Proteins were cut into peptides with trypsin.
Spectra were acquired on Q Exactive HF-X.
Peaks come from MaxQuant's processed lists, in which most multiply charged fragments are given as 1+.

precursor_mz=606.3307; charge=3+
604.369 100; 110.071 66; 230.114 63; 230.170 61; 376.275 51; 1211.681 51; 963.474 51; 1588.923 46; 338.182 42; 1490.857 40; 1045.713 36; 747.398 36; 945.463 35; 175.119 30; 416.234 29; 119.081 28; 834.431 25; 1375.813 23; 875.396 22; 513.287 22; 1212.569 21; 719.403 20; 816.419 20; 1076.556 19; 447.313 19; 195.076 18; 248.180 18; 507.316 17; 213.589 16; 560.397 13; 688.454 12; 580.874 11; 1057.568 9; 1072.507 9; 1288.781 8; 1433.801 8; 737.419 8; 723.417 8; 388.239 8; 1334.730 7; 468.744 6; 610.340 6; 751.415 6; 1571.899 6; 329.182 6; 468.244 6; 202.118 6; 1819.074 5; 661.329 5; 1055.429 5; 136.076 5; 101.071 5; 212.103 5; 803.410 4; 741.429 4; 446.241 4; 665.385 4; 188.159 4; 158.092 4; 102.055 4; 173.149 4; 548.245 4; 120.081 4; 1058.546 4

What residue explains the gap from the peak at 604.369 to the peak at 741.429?
Measured gap 137.060 versus residue mass 137.059: a match to histidine (H).

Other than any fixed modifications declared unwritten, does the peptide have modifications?
Yes, this peptide has a TMT 6/10/11-plex tag on the N-terminus and a TMT 6/10/11-plex tag on K12.

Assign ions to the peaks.
y1 at 376.275, y2 at 507.316, y3 at 604.369, y4 at 741.429, b2 at 416.234, b3 at 513.287, b4 at 610.340, b5 at 747.398, b6 at 834.431, b7 at 963.474, b8 at 1076.556, y4-H2O at 723.417, b6-H2O at 816.419, b7-H2O at 945.463, b8-H2O at 1058.546, a2 at 388.239, a5 at 719.403, internal PPHSE at 548.245, internal PPHSEL at 661.329, E immonium at 102.055, H immonium at 110.071, whole tag at 230.170

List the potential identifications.
[+229.1629]-GEPPHSELHPMK[+229.1629]
How sure: 0.99

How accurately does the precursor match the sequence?
Against the calculated m/z of 606.3309, the error is -0.3 ppm.

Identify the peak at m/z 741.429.
mz=741.429; ion=y4; description=the last 4 residues (HPMK), charge 1+